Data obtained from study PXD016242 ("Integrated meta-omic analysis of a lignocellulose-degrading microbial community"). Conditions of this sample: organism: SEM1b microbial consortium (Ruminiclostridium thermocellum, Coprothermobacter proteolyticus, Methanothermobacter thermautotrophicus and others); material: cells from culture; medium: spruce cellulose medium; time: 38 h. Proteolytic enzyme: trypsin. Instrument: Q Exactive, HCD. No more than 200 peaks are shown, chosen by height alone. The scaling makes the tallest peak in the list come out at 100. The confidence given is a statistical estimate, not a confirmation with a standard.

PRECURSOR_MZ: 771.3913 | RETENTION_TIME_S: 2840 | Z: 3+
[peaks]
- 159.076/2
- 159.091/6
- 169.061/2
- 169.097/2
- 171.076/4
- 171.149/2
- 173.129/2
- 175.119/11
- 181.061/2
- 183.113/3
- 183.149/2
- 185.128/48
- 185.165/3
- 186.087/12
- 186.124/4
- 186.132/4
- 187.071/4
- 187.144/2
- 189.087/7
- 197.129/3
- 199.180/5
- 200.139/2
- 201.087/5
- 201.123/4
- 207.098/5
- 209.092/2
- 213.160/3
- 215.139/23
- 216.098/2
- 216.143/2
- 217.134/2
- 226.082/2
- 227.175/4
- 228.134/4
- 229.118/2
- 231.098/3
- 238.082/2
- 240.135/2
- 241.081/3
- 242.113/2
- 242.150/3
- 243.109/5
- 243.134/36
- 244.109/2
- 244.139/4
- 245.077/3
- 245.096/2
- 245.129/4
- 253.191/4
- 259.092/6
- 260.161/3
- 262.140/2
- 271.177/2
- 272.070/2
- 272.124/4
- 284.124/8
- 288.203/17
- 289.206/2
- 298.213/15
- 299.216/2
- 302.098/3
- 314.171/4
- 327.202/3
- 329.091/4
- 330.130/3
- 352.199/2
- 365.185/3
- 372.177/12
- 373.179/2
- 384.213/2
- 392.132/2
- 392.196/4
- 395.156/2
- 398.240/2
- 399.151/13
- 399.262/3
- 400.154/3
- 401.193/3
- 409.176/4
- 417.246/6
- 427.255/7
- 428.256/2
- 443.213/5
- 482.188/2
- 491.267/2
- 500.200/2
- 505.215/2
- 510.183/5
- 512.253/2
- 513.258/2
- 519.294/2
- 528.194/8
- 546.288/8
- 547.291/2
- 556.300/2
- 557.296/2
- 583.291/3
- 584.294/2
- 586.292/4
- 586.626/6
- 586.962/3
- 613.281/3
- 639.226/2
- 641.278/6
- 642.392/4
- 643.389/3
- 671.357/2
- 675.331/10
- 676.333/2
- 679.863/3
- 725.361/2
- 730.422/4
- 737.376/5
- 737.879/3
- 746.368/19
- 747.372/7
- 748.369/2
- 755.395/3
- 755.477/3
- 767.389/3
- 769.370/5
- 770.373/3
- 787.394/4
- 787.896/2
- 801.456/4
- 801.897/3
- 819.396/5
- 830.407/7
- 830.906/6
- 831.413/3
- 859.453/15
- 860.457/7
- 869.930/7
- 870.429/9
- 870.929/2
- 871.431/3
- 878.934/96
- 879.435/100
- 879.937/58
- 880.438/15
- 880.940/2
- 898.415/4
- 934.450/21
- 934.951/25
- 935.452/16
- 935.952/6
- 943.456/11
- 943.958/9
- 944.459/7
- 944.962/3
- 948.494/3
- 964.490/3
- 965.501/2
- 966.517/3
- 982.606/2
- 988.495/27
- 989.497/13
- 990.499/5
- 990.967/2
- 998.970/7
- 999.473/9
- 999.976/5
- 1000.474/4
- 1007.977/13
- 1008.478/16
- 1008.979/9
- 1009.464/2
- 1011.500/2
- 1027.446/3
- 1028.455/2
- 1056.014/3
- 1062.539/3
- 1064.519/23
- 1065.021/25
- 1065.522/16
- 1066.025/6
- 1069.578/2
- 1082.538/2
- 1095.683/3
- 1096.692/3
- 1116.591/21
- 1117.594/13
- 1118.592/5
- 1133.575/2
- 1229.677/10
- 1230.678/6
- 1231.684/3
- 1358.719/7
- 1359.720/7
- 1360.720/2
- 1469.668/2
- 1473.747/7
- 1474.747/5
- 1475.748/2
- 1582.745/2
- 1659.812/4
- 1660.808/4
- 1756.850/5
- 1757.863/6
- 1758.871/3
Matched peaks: 175.119 [y1], 288.203 [y2], 417.246 [y3], 546.288 [y4], 675.331 [y5], 746.368 [y6], 859.453 [y7], 988.495 [y8], 1116.591 [y9], 1229.677 [y10], 1358.719 [y11], 679.863 [y11 2+], 1473.747 [y12], 737.376 [y12 2+], 801.897 [y13 2+], 1659.812 [y14], 830.407 [y14 2+], 1756.850 [y15], 878.934 [y15 2+], 943.456 [y16 2+], 1007.977 [y17 2+], 1064.519 [y18 2+], 185.128 [b2], 298.213 [b3], 427.255 [b4], 556.300 [b5], 271.177 [y2-NH3], 869.930 [y15-H2O 2+], 934.450 [y16-H2O 2+], 998.970 [y17-H2O 2+], 1056.014 [y18-NH3 2+], 399.262 [a4], 159.076 [int(GE-CO)], 169.061 [int(GE-H2O)], 187.071 [int(GE)], 199.180 [int(IL-CO)], 201.087 [int(AE)], 215.139 [int(LE-CO)], 227.175 [int(IL)], 231.098 [int(EE-CO)], 241.081 [int(EE-H2O)], 243.134 [int(LE)], 245.077 [int(ED)], 259.092 [int(EE)], 284.124 [int(EPG)], 302.098 [int(GED)], 314.171 [int(ELA)], 330.130 [int(AEE)], 372.177 [int(LEE)], 399.151 [int(PGED)], 443.213 [int(ELAE)], 528.194 [int(PGEDE)], 641.278 [int(PGEDEL)], 216.143 [int(LE-CO) iso1], 244.139 [int(LE) iso1], 289.206 [y2 iso1], 299.216 [b3 iso1], 373.179 [int(LEE) iso1], 400.154 [int(PGED) iso1], 428.256 [b4 iso1], 547.291 [y4 iso1], 676.333 [y5 iso1], 737.879 [y12 2+ iso1], 747.372 [y6 iso1], 748.369 [y6 iso2], 830.906 [y14 2+ iso1], 831.413 [y14 2+ iso2], 860.457 [y7 iso1], 870.429 [y15-H2O 2+ iso1], 870.929 [y15-H2O 2+ iso2], 871.431 [y15-H2O 2+ iso3], 879.435 [y15 2+ iso1], 879.937 [y15 2+ iso2], 880.438 [y15 2+ iso3], 934.951 [y16-H2O 2+ iso1], 935.452 [y16-H2O 2+ iso2], 935.952 [y16-H2O 2+ iso3], 943.958 [y16 2+ iso1], 944.459 [y16 2+ iso2], 944.962 [y16 2+ iso3], 989.497 [y8 iso1], 990.499 [y8 iso2], 999.473 [y17-H2O 2+ iso1], 999.976 [y17-H2O 2+ iso2], 1000.474 [y17-H2O 2+ iso3], 1008.478 [y17 2+ iso1], 1008.979 [y17 2+ iso2], 1065.021 [y18 2+ iso1], 1065.522 [y18 2+ iso2], 1066.025 [y18 2+ iso3], 1117.594 [y9 iso1], 1118.592 [y9 iso2], 1230.678 [y10 iso1], 1231.684 [y10 iso2], 1359.720 [y11 iso1], 1360.720 [y11 iso2], 1474.747 [y12 iso1], 1475.748 [y12 iso2], 1660.808 [y14 iso1], 1757.863 [y15 iso1], 1758.871 [y15 iso2]
Possible peptides:
- AILEEPGEDELKELAEEELR - near certain, 99%
Mods: none
Chemical formula: C99H162N24O39
Calculated monoisotopic mass: 2311.1431 Da
Matched intensity: 78%
Protein: Peptide chain release factor 1 (prfA, B5Y8S6)
Organism: Coprothermobacter proteolyticus
Neutral mass: 2311.152 Da